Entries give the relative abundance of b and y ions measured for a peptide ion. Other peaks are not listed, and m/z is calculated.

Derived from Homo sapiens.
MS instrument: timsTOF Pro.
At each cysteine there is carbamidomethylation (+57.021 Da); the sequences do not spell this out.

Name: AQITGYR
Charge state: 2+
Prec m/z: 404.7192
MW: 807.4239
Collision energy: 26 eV
|| peak_mz || Int. || assignment ||
|| 338.182 || 14.1 || y2 ||
|| 395.204 || 38.2 || y3 ||
|| 414.235 || 21.8 || b4 ||
|| 496.251 || 90.8 || y4 ||
|| 609.336 || 100.0 || y5 ||
|| 737.394 || 16.5 || y6 ||

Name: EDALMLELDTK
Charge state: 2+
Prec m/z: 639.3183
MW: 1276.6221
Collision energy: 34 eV
|| peak_mz || Int. || assignment ||
|| 245.077 || 100.0 || b2 ||
|| 316.114 || 100.0 || b3 ||
|| 429.198 || 64.5 || b4 ||
|| 605.314 || 49.7 || y5 ||
|| 718.398 || 85.8 || y6 ||
|| 849.439 || 83.9 || y7 ||
|| 962.523 || 34.2 || y8 ||
|| 1033.560 || 78.1 || y9 ||
|| 1148.587 || 26.4 || y10 ||

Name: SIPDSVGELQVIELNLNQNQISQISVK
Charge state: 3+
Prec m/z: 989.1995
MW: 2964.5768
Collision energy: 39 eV
|| peak_mz || Int. || assignment ||
|| 446.297 || 100.0 || y4 ||
|| 572.820 || 81.1 || y10^2 ||
|| 574.356 || 52.9 || y5 ||
|| 599.304 || 94.2 || b6 ||
|| 661.388 || 49.4 || y6 ||
|| 774.472 || 28.7 || y7 ||
|| 799.947 || 46.6 || y14^2 ||
|| 864.468 || 48.9 || y15^2 ||
|| 898.452 || 37.9 || b9 ||
|| 921.010 || 48.9 || y16^2 ||
|| 970.544 || 43.7 || y17^2 ||
|| 1016.573 || 28.1 || y9 ||
|| 1125.579 || 32.2 || b11 ||
|| 1144.632 || 17.2 || y10 ||

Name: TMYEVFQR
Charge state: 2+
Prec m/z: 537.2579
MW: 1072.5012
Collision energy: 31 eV
|| peak_mz || Int. || assignment ||
|| 303.178 || 19.5 || y2 ||
|| 396.159 || 16.6 || b3 ||
|| 450.246 || 16.2 || y3 ||
|| 549.314 || 12.4 || y4 ||
|| 678.357 || 35.2 || y5 ||
|| 841.420 || 100.0 || y6 ||
|| 972.461 || 11.5 || y7 ||

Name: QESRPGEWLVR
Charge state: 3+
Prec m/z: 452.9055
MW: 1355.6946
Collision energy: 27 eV
|| peak_mz || Int. || assignment ||
|| 274.187 || 45.1 || y2 ||
|| 299.651 || 8.0 || b5^2 ||
|| 387.271 || 100.0 || y3 ||
|| 501.242 || 35.9 || b4 ||
|| 550.304 || 99.6 || y9^2 ||
|| 573.351 || 39.2 || y4 ||
|| 702.393 || 44.3 || y5 ||
|| 759.415 || 8.0 || y6 ||
|| 784.358 || 25.3 || b7 ||
|| 856.468 || 33.8 || y7 ||

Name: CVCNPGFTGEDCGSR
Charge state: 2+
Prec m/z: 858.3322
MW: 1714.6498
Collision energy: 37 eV
|| peak_mz || Int. || assignment ||
|| 260.106 || 59.8 || b2 ||
|| 420.137 || 74.5 || b3 ||
|| 479.203 || 62.7 || y4 ||
|| 534.180 || 65.7 || b4 ||
|| 594.230 || 35.3 || y5 ||
|| 688.254 || 51.0 || b6 ||
|| 780.294 || 31.4 || y7 ||
|| 835.323 || 51.0 || b7 ||
|| 881.342 || 75.5 || y8 ||
|| 936.370 || 57.9 || b8 ||
|| 1085.432 || 88.2 || y10 ||
|| 1182.484 || 100.0 || y11 ||
|| 1237.461 || 100.0 || b11 ||
|| 1296.527 || 69.6 || y12 ||
|| 1456.558 || 52.9 || y13 ||

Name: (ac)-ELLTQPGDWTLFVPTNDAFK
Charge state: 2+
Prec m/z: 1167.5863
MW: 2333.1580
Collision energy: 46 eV
|| peak_mz || Int. || assignment ||
|| 365.218 || 100.0 || y3 ||
|| 792.389 || 66.7 || y7 ||
|| 891.457 || 54.5 || y8 ||
|| 896.436 || 39.0 || b8 ||
|| 1038.526 || 82.9 || y9 ||

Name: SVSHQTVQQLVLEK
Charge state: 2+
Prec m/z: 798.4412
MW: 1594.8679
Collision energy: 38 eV
|| peak_mz || Int. || assignment ||
|| 389.239 || 42.2 || y3 ||
|| 488.308 || 33.1 || y4 ||
|| 539.257 || 33.8 || b5 ||
|| 640.305 || 100.0 || b6 ||
|| 729.451 || 59.7 || y6 ||
|| 739.373 || 94.1 || b7 ||
|| 857.509 || 44.8 || y7 ||
|| 867.432 || 31.2 || b8 ||
|| 956.578 || 50.6 || y8 ||
|| 1057.625 || 39.6 || y9 ||
|| 1108.575 || 35.7 || b10 ||
|| 1207.643 || 29.9 || b11 ||
|| 1409.775 || 20.1 || y12 ||

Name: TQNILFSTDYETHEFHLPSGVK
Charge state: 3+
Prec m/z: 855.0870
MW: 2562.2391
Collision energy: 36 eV
|| peak_mz || Int. || assignment ||
|| 457.241 || 53.4 || b4 ||
|| 487.287 || 45.2 || y5 ||
|| 570.325 || 100.0 || b5 ||
|| 717.393 || 58.9 || b6 ||
|| 737.430 || 50.0 || y7 ||
|| 880.418 || 7.5 || y15^2 ||
|| 923.934 || 51.4 || y16^2 ||
|| 997.468 || 52.7 || y17^2 ||
|| 1054.010 || 50.0 || y18^2 ||
|| 1150.600 || 34.3 || y10 ||
|| 1167.574 || 60.9 || y20^2 ||

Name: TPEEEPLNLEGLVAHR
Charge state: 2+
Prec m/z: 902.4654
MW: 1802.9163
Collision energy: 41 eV
|| peak_mz || Int. || assignment ||
|| 312.178 || 56.1 || y2 ||
|| 457.193 || 66.5 || b4 ||
|| 586.235 || 75.8 || b5 ||
|| 595.367 || 45.0 || y5 ||
|| 652.389 || 27.5 || y6 ||
|| 796.372 || 49.4 || b7 ||
|| 894.516 || 45.6 || y8 ||
|| 910.415 || 48.9 || b8 ||
|| 1008.559 || 100.0 || y9 ||
|| 1209.563 || 25.8 || b11 ||
|| 1218.695 || 26.9 || y11 ||
|| 1347.738 || 20.9 || y12 ||

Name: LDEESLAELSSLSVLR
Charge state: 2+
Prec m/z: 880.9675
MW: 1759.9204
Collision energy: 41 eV
|| peak_mz || Int. || assignment ||
|| 474.303 || 100.0 || y4 ||
|| 574.235 || 49.2 || b5 ||
|| 587.388 || 32.6 || y5 ||
|| 674.420 || 61.4 || y6 ||
|| 758.357 || 72.0 || b7 ||
|| 761.452 || 48.5 || y7 ||
|| 874.536 || 31.1 || y8 ||
|| 887.399 || 65.9 || b8 ||
|| 1003.578 || 81.1 || y9 ||
|| 1074.615 || 40.2 || y10 ||
|| 1274.731 || 50.0 || y12 ||

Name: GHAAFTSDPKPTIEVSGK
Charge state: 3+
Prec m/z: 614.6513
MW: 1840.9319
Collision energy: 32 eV
|| peak_mz || Int. || assignment ||
|| 195.088 || 18.0 || b2 ||
|| 204.134 || 6.5 || y2 ||
|| 266.125 || 3.9 || b3 ||
|| 291.166 || 9.8 || y3 ||
|| 337.162 || 8.3 || b4 ||
|| 390.235 || 4.1 || y4 ||
|| 394.172 || 10.0 || b8^2 ||
|| 415.735 || 11.5 || y8^2 ||
|| 442.698 || 15.7 || b9^2 ||
|| 479.782 || 7.1 || y9^2 ||
|| 484.230 || 24.1 || b5 ||
|| 506.746 || 9.7 || b10^2 ||
|| 519.277 || 11.8 || y5 ||
|| 528.308 || 18.9 || y10^2 ||
|| 585.278 || 11.3 || b6 ||
|| 605.796 || 6.7 || b12^2 ||
|| 629.338 || 7.5 || y12^2 ||
|| 632.361 || 13.0 || y6 ||
|| 662.338 || 5.5 || b13^2 ||
|| 672.310 || 13.0 || b7 ||
|| 679.862 || 7.5 || y13^2 ||
|| 726.859 || 12.0 || b14^2 ||
|| 733.409 || 13.8 || y7 ||
|| 753.396 || 6.4 || y14^2 ||
|| 776.394 || 5.0 || b15^2 ||
|| 787.337 || 52.3 || b8 ||
|| 788.914 || 5.9 || y15^2 ||
|| 819.910 || 7.6 || b16^2 ||
|| 824.433 || 22.9 || y16^2 ||
|| 830.462 || 100.0 || y8 ||
|| 848.420 || 5.6 || b17^2 ||
|| 884.390 || 7.8 || b9 ||
|| 958.557 || 9.0 || y9 ||
|| 1012.485 || 8.2 || b10 ||
|| 1055.609 || 13.7 || y10 ||
|| 1170.636 || 3.6 || y11 ||
|| 1257.668 || 4.8 || y12 ||
|| 1358.716 || 2.4 || y13 ||

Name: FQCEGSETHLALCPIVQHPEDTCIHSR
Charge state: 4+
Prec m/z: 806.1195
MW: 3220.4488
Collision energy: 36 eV
|| peak_mz || Int. || assignment ||
|| 276.134 || 58.7 || b2 ||
|| 538.709 || 77.7 || b9^2 ||
|| 595.251 || 95.8 || b10^2 ||
|| 672.325 || 100.0 || y5 ||
|| 739.844 || 55.4 || y12^2 ||
|| 773.372 || 7.4 || y6 ||
|| 844.912 || 92.6 || y14^2 ||
|| 888.399 || 53.7 || y7 ||
|| 924.928 || 79.3 || y15^2 ||
|| 939.351 || 49.6 || b8 ||
|| 981.470 || 57.0 || y16^2 ||
|| 1016.988 || 18.2 || y17^2 ||
|| 1073.530 || 58.7 || y18^2 ||
|| 1114.495 || 45.5 || y9 ||
|| 1142.060 || 47.1 || y19^2 ||
|| 1192.583 || 84.3 || y20^2 ||
|| 1251.553 || 52.1 || y10 ||